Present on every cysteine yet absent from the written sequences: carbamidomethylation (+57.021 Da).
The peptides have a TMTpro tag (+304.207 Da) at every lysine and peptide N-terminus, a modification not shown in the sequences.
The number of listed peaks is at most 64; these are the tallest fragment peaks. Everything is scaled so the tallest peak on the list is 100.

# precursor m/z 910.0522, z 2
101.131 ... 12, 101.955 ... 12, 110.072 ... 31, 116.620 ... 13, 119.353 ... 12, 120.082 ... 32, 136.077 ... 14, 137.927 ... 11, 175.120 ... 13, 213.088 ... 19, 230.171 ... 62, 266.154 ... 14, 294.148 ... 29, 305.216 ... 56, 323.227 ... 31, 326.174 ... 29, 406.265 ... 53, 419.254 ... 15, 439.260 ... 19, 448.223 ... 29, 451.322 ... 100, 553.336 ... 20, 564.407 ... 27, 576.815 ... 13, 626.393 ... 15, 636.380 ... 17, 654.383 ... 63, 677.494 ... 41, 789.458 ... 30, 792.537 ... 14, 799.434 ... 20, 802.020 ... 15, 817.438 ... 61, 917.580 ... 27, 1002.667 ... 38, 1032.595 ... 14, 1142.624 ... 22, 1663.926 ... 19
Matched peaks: y1 451.322, b3 654.383, b4 817.438, cleaved tag 305.216, b1 406.265, y3 677.494, y6 1002.667, immonium F 120.082, a4 789.458, int PLD 326.174, y2 564.407, b7 1142.624, b2 553.336, b4-H2O 799.434, int PLDL 439.260, b3-H2O 636.380, a3 626.393, immonium Y 136.077
Potential peptides:
- TFTYPLDLIK, firm
Chemical formula: C75[13C]14H141N13[15N]4O22
Theoretical neutral mass: 1818.0788 Da
Intensity explained: 62%
Bonds covered: 7 of 9
From protein: Mitochondrial thiamine pyrophosphate carrier (Slc25a19, Q9DAM5)
Measured neutral mass: 1818.090 Da
Order taken from the database: P5-D7

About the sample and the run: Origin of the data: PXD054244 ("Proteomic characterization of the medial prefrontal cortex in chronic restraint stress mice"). Organism(s): Mus musculus. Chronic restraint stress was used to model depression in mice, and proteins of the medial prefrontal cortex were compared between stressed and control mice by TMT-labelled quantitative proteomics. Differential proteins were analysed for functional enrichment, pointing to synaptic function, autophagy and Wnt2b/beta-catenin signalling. Sample conditions: material: medial prefrontal cortex. The proteins were cleaved with trypsin. The instrument was Orbitrap Fusion Lumos.